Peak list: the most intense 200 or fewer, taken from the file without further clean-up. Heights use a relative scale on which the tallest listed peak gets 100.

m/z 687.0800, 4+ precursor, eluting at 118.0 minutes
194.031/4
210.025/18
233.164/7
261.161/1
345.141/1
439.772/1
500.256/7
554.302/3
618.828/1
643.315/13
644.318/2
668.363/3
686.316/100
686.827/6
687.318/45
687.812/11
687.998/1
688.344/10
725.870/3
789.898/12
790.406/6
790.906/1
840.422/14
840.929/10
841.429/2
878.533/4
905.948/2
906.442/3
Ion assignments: {"840.42": "y(17)^2", "789.90": "y(16)^2", "840.93": "y(17)^2 iso1", "233.16": "a(2)", "790.41": "y(16)^2 iso1", "878.53": "y(8)", "668.36": "y(13)^2", "554.30": "y(11)^2", "725.87": "y(14)^2", "906.44": "y(18)^2 iso1", "905.95": "y(18)^2", "841.43": "y(17)^2 iso2", "345.14": "int. SEQ", "790.91": "y(16)^2 iso2", "618.83": "y(12)^2", "261.16": "b(2)", "439.77": "y(8)^2"}
Best hit: IFSEQGSWMTGADVEGGN[+0.9840]KGHRPGVK
P(correct): 85%
PTMs: deamidation on N18
Formula: C118H181N35O39S
Calculated mass: 2744.2977 Da
Bonds covered: 9 of 25
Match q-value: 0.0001
Protein: Glutamine synthetase (glnA, Q88CY3)
Protein positions: 151-176
Observed mass: 2744.291 Da
Order not shown by the fragments: I1-F2, S3-W8, G11-A12, G16-N18, K19-K26

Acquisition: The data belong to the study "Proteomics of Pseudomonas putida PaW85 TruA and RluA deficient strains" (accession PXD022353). Taxonomy: Pseudomonas putida KT2440. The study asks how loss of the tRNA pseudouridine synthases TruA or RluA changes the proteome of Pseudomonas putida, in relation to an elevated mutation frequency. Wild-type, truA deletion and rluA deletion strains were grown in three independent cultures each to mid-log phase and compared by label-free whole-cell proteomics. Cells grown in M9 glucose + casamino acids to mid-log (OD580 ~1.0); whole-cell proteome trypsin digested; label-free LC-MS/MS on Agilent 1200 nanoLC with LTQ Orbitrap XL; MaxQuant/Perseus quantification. Conditions of this sample: strain: PaW85 (KT2440 isogenic); material: whole cells; genotype: wild type; medium: M9 glucose + casamino acids; time: mid-log phase. Digestion was done with trypsin. MS instrument: LTQ Orbitrap XL.